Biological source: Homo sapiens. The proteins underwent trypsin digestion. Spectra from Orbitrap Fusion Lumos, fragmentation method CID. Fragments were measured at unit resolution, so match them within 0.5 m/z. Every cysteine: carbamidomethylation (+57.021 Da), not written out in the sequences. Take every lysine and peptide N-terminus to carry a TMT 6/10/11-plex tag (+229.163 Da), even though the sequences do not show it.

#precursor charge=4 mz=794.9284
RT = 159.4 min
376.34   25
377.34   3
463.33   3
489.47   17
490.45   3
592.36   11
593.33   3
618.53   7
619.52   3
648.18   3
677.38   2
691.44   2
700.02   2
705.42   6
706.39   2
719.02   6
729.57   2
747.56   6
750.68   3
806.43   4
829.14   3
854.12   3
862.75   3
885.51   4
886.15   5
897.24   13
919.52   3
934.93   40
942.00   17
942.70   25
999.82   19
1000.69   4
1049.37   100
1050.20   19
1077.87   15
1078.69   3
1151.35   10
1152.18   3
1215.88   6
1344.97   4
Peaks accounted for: 376.34 is y1, 377.34 is y1 13C, 489.47 is y2, 490.45 is y2 13C, 592.36 is y13-H2O+++, 618.53 is y3, 619.52 is y3 13C, 648.18 is y9++, 729.57 is y4-H2O, 747.56 is y4, 829.14 is b12++, 885.51 is b13++, 942.00 is b14++, 999.82 is b15++, 1049.37 is b16++, 1077.87 is b17++, 1151.35 is b18++ or y18-H2O++, 1215.88 is b19++, 1344.97 is b21++
Peptide: NLQCLVIDEADRILDVGFEEELK
P(correct): 99%
Modified residues: only the fixed ones
Calculated monoisotopic mass: 3175.6841 Da
Bonds covered: 10 of 22
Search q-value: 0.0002
From protein: ATP-dependent RNA helicase DDX18 (DDX18, Q9NVP1)
Position in protein: 326-348
Taxon: Homo sapiens
Measured neutral mass: 3175.684 Da
Residues the ladder does not order: N1-R12, F18-E19